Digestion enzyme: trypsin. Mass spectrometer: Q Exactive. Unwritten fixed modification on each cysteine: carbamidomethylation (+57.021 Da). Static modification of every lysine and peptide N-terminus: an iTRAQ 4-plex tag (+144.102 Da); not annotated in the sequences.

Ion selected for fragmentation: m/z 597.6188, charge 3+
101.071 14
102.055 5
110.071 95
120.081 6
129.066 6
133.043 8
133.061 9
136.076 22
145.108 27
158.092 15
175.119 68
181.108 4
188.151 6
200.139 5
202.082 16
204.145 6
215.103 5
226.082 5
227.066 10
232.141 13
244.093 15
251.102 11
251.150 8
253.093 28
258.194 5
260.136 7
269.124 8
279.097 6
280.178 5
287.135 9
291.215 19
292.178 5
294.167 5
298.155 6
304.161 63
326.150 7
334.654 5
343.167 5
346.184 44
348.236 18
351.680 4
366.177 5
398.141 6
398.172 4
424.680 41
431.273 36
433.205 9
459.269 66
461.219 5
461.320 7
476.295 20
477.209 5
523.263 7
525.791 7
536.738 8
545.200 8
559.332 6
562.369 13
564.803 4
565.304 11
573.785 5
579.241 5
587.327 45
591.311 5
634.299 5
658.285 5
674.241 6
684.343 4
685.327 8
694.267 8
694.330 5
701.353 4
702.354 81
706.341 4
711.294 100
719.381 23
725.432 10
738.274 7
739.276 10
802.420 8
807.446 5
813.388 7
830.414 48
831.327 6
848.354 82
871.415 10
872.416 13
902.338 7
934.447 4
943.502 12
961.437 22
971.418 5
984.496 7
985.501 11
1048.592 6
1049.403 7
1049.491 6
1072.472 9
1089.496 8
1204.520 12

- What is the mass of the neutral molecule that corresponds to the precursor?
  Taking the proton mass 1.00728 off the m/z and then multiplying by 3 gives 1789.835 Da.

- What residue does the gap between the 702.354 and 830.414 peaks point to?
  Peak-to-peak difference 128.060; matches glutamine (Q), residue mass 128.059.

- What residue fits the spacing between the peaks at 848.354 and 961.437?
  The spacing comes out at 113.083. That corresponds to leucine or isoleucine (L/I), residue mass 113.084.

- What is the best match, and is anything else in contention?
  SNLQDQLHDYEER
Probability: 99%

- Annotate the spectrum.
  101.071 Imm-Q; 102.055 Imm-E; 110.071 Imm-H; 136.076 Imm-Y; 145.108 tag ion; 158.092 y1-NH3; 175.119 y1; 204.145 a1; 232.141 b1; 244.093 internal QD; 251.102 internal DY-CO; 251.150 internal LH; 253.093 internal HD; 279.097 internal DY; 287.135 y2-NH3; 304.161 y2; 346.184 b2; 366.177 internal LHD; 424.680 y6^2+; 431.273 a3; 433.205 y3; 459.269 b3; 536.738 y8-NH3^2+; 545.200 internal HDYE; 559.332 a4; 579.241 y4-NH3; 587.327 b4; 658.285 y10-NH3^2+; 684.343 b5-H2O; 685.327 b5-NH3; 694.267 y5-NH3; 702.354 b5; 711.294 y5; 802.420 a6; 813.388 b6-NH3; 830.414 b6; 831.327 y6-NH3; 848.354 y6; 943.502 b7; 961.437 y7; 1072.472 y8-NH3; 1089.496 y8; 1204.520 y9

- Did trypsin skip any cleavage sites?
  None present.

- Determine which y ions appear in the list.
  y1, y2, y3, y5, y6, y7, y8 and y9.

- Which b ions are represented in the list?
  b1, b2, b3, b4, b5, b6 and b7.

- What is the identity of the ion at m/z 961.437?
  m/z 961.437 represents y7, namely the last 7 residues (LHDYEER), charge 1+.